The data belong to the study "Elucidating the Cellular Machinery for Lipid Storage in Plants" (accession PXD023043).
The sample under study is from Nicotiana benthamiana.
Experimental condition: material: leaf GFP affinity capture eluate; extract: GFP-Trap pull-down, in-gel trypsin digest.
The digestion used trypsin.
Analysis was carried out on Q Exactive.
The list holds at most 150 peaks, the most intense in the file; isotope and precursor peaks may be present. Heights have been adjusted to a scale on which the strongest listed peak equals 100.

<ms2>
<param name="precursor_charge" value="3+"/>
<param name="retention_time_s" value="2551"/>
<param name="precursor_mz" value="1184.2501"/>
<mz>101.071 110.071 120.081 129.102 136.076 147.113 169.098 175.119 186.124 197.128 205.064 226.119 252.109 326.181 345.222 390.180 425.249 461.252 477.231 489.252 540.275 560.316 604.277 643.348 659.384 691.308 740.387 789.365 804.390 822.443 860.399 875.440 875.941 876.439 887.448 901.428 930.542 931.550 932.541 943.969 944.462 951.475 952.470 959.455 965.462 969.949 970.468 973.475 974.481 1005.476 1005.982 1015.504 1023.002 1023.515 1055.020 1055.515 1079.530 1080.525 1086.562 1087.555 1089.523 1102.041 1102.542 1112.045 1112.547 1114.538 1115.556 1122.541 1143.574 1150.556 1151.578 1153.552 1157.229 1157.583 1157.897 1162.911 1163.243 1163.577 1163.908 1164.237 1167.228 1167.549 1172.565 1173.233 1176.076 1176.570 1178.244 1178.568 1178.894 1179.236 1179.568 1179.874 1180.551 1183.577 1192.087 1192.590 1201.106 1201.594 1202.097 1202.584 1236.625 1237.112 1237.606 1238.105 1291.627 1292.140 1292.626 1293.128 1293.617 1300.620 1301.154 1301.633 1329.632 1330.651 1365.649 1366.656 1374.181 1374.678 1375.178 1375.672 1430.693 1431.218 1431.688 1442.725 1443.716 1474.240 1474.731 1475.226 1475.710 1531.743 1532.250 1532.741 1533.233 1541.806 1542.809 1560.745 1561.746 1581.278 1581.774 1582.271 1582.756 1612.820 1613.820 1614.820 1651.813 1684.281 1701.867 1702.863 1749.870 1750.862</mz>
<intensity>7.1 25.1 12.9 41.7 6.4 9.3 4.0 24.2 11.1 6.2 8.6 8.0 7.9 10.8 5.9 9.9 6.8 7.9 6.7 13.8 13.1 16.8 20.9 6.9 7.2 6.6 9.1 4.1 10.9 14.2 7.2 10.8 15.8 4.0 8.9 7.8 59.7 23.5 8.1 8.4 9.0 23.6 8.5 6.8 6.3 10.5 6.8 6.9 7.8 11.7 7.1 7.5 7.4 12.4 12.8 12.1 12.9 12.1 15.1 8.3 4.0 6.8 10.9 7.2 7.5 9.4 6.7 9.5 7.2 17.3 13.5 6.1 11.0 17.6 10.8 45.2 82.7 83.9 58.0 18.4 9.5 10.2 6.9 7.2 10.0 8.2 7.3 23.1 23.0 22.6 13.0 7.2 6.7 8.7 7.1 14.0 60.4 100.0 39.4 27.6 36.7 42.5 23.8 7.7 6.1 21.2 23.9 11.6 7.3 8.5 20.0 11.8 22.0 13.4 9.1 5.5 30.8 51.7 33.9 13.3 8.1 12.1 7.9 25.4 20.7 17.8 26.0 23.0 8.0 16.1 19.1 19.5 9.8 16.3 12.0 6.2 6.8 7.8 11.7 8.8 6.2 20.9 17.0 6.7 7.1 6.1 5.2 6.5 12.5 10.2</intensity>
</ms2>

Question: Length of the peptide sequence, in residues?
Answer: A total of 33 residues.

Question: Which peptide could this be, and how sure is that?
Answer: {"GKGM[Oxidation]VDSLFQAPTGTGTHHAVLQSYEYVSQGLR": 0.99}

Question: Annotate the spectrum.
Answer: [(101.071, "imm(Q)"), (110.071, "imm(H)"), (120.081, "imm(F)"), (136.076, "imm(Y)"), (169.098, "b2-NH3"), (175.119, "y1"), (186.124, "b2"), (205.064, "int. GM[Oxidation]"), (226.119, "b3-NH3"), (326.181, "b4-CH4SO"), (345.222, "y3"), (390.180, "b4"), (425.249, "b5-CH4SO"), (461.252, "a5"), (489.252, "b5"), (540.275, "b6-CH4SO"), (560.316, "y5"), (604.277, "b6"), (659.384, "y6"), (691.308, "b7"), (804.390, "b8"), (822.443, "y7"), (875.440, "y15++"), (875.941, "y15++ isotope"), (876.439, "y15++ 2nd isotope"), (901.428, "b18++"), (943.969, "y16++"), (944.462, "y16++ isotope"), (951.475, "b9"), (952.470, "b9 isotope"), (969.949, "b19++"), (1005.476, "b20++"), (1005.982, "b20++ isotope"), (1023.002, "y18++"), (1055.020, "b21++"), (1055.515, "b21++ isotope"), (1079.530, "b10"), (1080.525, "b10 isotope"), (1086.562, "b11-CH4SO"), (1102.041, "y20++"), (1102.542, "b22-H2O++"), (1114.538, "y9"), (1122.541, "y31+++"), (1143.574, "y21-H2O++"), (1150.556, "b11"), (1162.911, "parent-CH4SO+++"), (1163.243, "parent-CH4SO+++ isotope"), (1163.577, "parent-CH4SO+++ 2nd isotope"), (1163.908, "parent-CH4SO+++ 3rd isotope"), (1178.244, "parent-H2O+++"), (1178.568, "parent-NH3+++"), (1178.894, "parent-NH3+++ isotope"), (1179.236, "parent-NH3+++ 2nd isotope"), (1179.568, "parent-NH3+++ 3rd isotope"), (1192.087, "y22-H2O++"), (1192.590, "y22-NH3++"), (1201.106, "y22++"), (1201.594, "y10"), (1236.625, "y23++"), (1291.627, "b25-H2O++"), (1292.140, "b25-NH3++"), (1300.620, "b25++"), (1329.632, "y11"), (1365.649, "y25-NH3++"), (1374.181, "y25++"), (1374.678, "y25++ isotope"), (1375.178, "y25++ 2nd isotope"), (1375.672, "y25++ 3rd isotope"), (1430.693, "y26++"), (1442.725, "y12"), (1443.716, "y12 isotope"), (1474.240, "y27++"), (1474.731, "y27++ isotope"), (1475.226, "y27++ 2nd isotope"), (1531.743, "y28++"), (1532.250, "y28++ isotope"), (1532.741, "y28++ 2nd isotope"), (1533.233, "y28++ 3rd isotope"), (1541.806, "y13"), (1542.809, "y13 isotope"), (1581.278, "y29++"), (1581.774, "y29++ isotope"), (1582.271, "y29++ 2nd isotope"), (1612.820, "y14"), (1613.820, "y14 isotope"), (1614.820, "y14 2nd isotope"), (1749.870, "y15"), (1750.862, "y15 isotope")]